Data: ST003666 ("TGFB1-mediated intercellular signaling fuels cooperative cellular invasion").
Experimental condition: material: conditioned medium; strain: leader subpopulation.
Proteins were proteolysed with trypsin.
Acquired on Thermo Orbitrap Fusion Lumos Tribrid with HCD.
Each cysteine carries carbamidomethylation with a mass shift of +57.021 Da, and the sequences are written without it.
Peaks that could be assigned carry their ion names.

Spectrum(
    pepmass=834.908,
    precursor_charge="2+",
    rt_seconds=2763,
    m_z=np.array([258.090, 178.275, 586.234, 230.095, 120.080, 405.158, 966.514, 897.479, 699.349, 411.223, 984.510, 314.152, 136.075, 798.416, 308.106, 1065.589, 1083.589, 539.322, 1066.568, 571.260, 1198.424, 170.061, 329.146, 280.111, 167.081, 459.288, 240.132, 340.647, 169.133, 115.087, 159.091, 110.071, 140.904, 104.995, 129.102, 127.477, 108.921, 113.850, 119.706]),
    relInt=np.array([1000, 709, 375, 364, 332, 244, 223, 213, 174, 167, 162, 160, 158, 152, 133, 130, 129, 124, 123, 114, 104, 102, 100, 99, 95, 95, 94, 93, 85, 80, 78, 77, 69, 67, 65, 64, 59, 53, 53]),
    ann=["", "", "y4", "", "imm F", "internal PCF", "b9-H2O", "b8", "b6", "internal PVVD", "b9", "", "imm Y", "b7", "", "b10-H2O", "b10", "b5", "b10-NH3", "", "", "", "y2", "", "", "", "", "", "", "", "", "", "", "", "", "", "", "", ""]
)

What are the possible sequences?
KPVVDCVVSVPCFY (99%)

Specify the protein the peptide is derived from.
Heat shock 70 kDa protein 4 (HSPA4, P34932), residues 135 to 148.

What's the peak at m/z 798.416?
The ion at m/z 798.416 is b7, corresponding to the first 7 residues (KPVVDCV), charge 1+.

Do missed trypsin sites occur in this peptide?
None were missed.

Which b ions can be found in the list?
b5, b6, b7, b8, b9 and b10.